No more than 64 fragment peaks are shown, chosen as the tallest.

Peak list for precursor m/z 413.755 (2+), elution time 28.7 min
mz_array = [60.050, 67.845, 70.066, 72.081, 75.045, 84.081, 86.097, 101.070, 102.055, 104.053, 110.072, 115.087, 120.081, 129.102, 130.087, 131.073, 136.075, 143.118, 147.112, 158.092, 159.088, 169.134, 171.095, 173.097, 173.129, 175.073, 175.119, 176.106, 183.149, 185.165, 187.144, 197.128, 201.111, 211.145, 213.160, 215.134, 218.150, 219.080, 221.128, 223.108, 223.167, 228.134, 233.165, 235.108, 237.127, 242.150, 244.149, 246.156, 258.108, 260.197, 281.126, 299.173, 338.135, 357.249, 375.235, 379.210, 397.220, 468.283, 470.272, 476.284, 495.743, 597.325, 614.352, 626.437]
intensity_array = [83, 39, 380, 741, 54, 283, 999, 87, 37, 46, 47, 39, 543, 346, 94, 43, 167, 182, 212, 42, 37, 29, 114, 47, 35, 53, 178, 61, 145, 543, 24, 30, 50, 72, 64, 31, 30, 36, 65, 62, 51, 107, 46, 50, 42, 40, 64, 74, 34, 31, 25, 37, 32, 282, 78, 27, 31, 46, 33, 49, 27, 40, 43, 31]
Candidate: VIQEPIK (90%)
Modifications: none; Molecular formula: C38H67N9O11; Bonds covered: 4 of 6; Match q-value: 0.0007; Observed mass: 825.495 Da
Ions assigned: imm(P) (70.066); imm(V) (72.081); imm(K-NH3) (84.081); imm(L/I) (86.097); imm(Q) (101.070); imm(E) (102.055); y1-H2O (129.102); y1-NH3 (130.087); y1 (147.112); internal PI-CO (183.149); a2 (185.165); internal PI (211.145); b2 (213.160); internal IQ (242.150); internal QE (258.108); y2 (260.197); y3 (357.249); y4-H2O (468.283); y5-NH3 (597.325); y5 (614.352)

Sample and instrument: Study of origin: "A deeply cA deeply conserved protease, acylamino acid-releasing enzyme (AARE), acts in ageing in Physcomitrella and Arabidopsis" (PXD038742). The sample: organism: Physcomitrella patens. Protease: trypsin. Data were collected on Q Exactive.